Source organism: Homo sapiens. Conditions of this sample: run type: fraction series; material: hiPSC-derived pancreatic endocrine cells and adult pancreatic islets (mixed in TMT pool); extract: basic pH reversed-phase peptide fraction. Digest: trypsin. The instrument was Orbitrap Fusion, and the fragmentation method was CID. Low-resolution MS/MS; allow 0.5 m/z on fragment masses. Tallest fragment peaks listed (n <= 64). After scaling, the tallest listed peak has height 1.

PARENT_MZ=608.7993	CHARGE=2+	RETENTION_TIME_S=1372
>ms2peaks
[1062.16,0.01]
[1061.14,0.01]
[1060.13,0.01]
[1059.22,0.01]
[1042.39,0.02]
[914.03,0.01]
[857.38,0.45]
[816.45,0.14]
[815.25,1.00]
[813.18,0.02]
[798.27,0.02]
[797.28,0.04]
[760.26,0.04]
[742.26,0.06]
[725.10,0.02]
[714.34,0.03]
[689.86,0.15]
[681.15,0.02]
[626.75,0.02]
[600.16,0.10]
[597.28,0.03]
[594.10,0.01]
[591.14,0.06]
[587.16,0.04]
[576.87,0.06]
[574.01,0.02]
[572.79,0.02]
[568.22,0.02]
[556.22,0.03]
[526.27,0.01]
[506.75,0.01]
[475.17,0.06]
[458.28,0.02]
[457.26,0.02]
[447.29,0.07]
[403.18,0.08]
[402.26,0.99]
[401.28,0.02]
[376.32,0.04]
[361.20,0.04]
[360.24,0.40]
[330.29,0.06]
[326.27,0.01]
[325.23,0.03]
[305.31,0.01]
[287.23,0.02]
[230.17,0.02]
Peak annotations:
| m/z | ion |
|---|---|
| 475.17 | y4 |
| 556.22 | b3 |
| 714.34 | a4 |
| 742.26 | b4 |
| 1042.39 | b7 |
Likeliest peptide: [TMT6plex]-DPNWNGER
Chance of being right: 90%
Explained intensity: 5%
Backbone bonds with an ion: 3 of 7
Protein: Protein CASC3 (CASC3, O15234)
Observed mass: 1215.584 Da
Order not fixed by the main ion series: D1-N3, N5-E7